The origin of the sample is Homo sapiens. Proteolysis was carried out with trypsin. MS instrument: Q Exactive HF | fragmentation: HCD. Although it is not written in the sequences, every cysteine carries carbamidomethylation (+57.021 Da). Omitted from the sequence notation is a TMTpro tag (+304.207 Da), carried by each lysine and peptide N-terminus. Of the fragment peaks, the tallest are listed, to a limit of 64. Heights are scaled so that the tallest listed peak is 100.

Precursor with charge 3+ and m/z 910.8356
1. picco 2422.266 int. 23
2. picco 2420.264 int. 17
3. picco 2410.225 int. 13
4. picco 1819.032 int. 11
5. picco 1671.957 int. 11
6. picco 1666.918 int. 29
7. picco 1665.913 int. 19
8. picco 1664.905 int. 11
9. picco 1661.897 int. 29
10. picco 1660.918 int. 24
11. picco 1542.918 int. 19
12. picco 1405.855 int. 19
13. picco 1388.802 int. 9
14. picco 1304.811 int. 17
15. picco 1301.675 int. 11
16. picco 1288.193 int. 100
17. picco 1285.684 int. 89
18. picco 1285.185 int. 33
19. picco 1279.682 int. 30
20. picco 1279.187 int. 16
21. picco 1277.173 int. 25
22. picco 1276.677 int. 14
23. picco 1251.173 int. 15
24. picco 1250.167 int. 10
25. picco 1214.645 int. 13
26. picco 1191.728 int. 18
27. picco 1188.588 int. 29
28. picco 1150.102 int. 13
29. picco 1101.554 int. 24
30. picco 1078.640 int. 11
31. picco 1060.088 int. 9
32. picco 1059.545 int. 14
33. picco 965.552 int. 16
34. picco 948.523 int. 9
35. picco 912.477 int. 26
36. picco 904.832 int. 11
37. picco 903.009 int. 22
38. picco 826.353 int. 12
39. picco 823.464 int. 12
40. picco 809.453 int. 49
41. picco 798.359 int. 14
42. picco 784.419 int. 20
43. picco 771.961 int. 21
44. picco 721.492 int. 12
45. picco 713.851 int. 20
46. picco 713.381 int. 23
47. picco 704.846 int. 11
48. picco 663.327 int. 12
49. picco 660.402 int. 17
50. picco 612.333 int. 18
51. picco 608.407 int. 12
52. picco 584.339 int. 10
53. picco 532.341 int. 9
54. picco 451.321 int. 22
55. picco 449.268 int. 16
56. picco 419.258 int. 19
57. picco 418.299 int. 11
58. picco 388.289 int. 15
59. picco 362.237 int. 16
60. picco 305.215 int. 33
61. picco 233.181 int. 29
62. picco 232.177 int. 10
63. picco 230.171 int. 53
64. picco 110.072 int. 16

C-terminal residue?
Lysine (K).

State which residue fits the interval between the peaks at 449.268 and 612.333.
Difference 163.065, in line with tyrosine (Y) (residue mass 163.063).

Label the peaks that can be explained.
| m/z | ion |
|---|---|
| 110.072 | imm H |
| 305.215 | whole tag |
| 362.237 | b1 |
| 449.268 | b2 |
| 451.321 | y1 |
| 584.339 | a3 |
| 612.333 | b3 |
| 663.327 | b9++ |
| 704.846 | b10-H2O++ |
| 713.381 | b4 |
| 713.851 | b10++ |
| 771.961 | y10++ |
| 784.419 | b5 |
| 809.453 | y4 |
| 904.832 | precursor-H2O+++ |
| 912.477 | b6 |
| 948.523 | y5-NH3 |
| 965.552 | y5 |
| 1059.545 | b7 |
| 1060.088 | y15++ |
| 1078.640 | y6 |
| 1188.588 | b8 |
| 1191.728 | y7 |
| 1304.811 | y8 |
| 1405.855 | y9 |
| 1542.918 | y10 |
| 1671.957 | y11 |
| 1819.032 | y12 |

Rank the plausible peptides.
* GSYTAQFEHTILLRPTCK | 99%

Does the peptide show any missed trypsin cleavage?
Missed sites: 0.

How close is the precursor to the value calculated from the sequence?
The error is +1.1 ppm, given a calculated m/z of 910.8346.